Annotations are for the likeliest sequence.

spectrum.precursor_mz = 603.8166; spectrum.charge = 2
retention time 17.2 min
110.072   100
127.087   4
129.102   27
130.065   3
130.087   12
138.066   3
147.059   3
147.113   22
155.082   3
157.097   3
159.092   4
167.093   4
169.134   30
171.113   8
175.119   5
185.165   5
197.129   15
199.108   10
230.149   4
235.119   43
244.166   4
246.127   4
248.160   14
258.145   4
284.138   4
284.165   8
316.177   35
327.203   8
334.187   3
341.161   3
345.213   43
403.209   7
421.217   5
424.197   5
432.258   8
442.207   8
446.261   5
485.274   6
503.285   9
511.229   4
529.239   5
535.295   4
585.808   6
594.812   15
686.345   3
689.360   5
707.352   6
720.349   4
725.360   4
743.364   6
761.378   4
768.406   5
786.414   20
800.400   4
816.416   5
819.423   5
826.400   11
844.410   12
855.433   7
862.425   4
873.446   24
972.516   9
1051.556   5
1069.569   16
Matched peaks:
y1 +K	147.11
y2 +T	248.16
y3 +P	345.21
y4 +T	446.26
y5 +G	503.29
y6 +W	689.36
y7 +P	786.41
y8 +S	873.45
y9 +V	972.52
y10 +P	1069.57
b2 +HP	235.12
b3 +V	334.19
b4 +S	421.22
b7 +PWG	761.38
b8 +T	862.43
y1-H2O	129.10
y1-NH3	130.09
y2-H2O	230.15
y3-H2O	327.20
y5-H2O	485.27
y7-H2O	768.41
y8-H2O	855.43
y10-H2O	1051.56
b3-H2O	316.18
b4-H2O	403.21
b6-H2O	686.35
b7-H2O	743.36
b8-H2O	844.41
precursor-H2O(2+)	594.81
PV-CO internal	169.13
TP-CO internal	171.11
PV internal	197.13
TP internal	199.11
PW internal	284.14
PWG internal	341.16
PWGT internal	442.21
H immonium	110.07
W immonium	159.09
Best candidate: HPVSPWGTPTK, 0.99
Mods: none | Chemical formula: C56H83N15O15 | Calculated monoisotopic mass: 1205.6193 Da | Explained intensity: 82% | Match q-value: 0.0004 | Neutral mass: 1205.619 Da | Stretches of unproven order: none

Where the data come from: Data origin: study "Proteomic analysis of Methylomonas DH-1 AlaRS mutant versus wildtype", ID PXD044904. Sample: Methylomonas sp. Sample conditions: strain: DH-1; material: cells; medium: nitrate mineral salts medium with 20% methane. Proteolysis was carried out with trypsin. Instrument: Q Exactive Plus; fragmentation: HCD.